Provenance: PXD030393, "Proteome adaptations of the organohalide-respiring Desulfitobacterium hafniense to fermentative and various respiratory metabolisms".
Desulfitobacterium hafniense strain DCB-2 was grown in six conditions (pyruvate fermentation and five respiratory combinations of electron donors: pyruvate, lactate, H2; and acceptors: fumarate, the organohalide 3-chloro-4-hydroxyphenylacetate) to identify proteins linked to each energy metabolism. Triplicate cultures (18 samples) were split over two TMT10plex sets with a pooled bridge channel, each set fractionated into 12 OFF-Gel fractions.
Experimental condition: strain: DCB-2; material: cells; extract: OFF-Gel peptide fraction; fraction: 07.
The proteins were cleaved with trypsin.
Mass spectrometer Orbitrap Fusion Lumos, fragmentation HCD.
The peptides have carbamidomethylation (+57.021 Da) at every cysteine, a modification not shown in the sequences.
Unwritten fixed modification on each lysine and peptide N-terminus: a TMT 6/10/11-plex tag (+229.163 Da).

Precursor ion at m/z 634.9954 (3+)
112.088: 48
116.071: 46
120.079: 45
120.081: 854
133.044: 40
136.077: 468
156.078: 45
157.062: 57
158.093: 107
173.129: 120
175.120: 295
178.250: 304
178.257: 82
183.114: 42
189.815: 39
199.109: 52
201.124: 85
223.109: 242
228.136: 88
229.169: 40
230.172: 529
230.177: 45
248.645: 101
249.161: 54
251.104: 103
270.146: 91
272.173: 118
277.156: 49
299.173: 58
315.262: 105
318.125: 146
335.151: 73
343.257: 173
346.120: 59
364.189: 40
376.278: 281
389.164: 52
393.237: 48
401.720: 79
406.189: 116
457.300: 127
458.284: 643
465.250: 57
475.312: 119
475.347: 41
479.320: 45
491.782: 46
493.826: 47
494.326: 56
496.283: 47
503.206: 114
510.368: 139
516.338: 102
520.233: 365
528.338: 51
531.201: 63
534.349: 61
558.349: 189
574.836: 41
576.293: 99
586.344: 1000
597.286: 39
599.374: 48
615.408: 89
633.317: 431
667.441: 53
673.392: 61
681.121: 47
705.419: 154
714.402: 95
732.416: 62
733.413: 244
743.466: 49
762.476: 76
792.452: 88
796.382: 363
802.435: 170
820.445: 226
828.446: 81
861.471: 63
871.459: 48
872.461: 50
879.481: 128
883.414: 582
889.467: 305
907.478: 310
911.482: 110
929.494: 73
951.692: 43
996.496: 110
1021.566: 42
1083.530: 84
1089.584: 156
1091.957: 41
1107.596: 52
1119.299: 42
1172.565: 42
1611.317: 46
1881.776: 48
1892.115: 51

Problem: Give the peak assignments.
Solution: 112.088 [immonium R-NH3], 120.081 [immonium F], 133.044 [immonium C(cam)], 136.077 [immonium Y], 158.093 [y1-NH3], 173.129 [internal SL-CO], 175.120 [y1], 183.114 [internal SL-H2O], 201.124 [internal SL], 223.109 [internal SY-CO], 228.136 [internal IN], 230.172 [intact tag], 249.161 [internal YI-CO], 251.104 [internal SY], 277.156 [internal YI], 299.173 [internal INA], 315.262 [a1], 318.125 [y2-NH3], 335.151 [y2], 343.257 [b1], 346.120 [internal NAC], 364.189 [internal LSY], 389.164 [y3-NH3], 406.189 [y3], 458.284 [b2], 503.206 [y4-NH3], 520.233 [y4], 558.349 [a3], 586.344 [b3], 633.317 [y5], 705.419 [a4], 733.413 [b4], 792.452 [a5], 796.382 [y6], 802.435 [b5-H2O], 820.445 [b5], 879.481 [a6], 883.414 [y7], 889.467 [b6-H2O], 907.478 [b6], 996.496 [y8], 1083.530 [y9], 1089.584 [b8-H2O], 1107.596 [b8]

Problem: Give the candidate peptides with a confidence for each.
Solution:
#1 LDQFSSLSYINACR	high

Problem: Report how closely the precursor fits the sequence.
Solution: Computed m/z 634.9909, giving +7.1 ppm error.

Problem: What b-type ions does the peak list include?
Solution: b1, b2, b3, b4, b5, b6 and b8.

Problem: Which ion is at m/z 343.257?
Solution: m/z 343.257 is identified as b1, representing the first residue (L), charge 1+.

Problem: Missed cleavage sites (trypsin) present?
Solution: No, none.